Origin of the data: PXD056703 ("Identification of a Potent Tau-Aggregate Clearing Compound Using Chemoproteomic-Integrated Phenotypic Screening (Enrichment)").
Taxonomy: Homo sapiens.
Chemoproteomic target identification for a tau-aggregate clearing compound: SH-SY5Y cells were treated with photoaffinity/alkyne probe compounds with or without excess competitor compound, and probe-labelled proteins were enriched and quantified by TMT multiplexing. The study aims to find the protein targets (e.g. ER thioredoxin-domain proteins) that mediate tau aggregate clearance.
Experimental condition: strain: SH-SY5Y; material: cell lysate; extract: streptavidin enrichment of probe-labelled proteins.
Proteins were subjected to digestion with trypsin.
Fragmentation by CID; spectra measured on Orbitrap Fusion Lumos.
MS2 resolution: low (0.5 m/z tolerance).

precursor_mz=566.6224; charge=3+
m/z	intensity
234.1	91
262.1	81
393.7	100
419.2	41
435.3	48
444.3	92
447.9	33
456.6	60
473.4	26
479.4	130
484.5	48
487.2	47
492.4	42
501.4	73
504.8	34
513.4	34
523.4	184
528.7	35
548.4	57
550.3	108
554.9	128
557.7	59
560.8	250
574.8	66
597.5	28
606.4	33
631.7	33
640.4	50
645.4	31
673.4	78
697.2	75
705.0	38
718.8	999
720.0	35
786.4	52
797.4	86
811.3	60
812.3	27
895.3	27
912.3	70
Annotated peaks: 393.7 = b4++ | 419.2 = y3+ | 444.3 = b5++ | 456.6 = y7++ | 487.2 = b2+ | 501.4 = b6++ | 513.4 = y8++ | 550.3 = y4+ | 560.8 = p-H2O+++ | 574.8 = b7++ | 606.4 = y9++ | 640.4 = b8++ | 645.4 = a3+ | 673.4 = b3+ | 697.2 = y5+ | 705.0 = b9++ | 786.4 = b4+ | 811.3 = y6+ | 812.3 = y6+ 13C | 895.3 = y7-NH3+ | 912.3 = y7+
Candidate: K(tmt)EWLTNFMEDR (confidence 95%)
Mods: a TMT 6/10/11-plex tag on K1; Chemical formula: C73[13C]4H117N18[15N]O22S; Theoretical neutral mass: 1696.8446 Da; Precursor error: +0.5 ppm; Intensity explained: 39%; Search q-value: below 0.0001; Precursor neutral mass: 1696.845 Da; Stretches of unproven order: K1-E2, D10-R11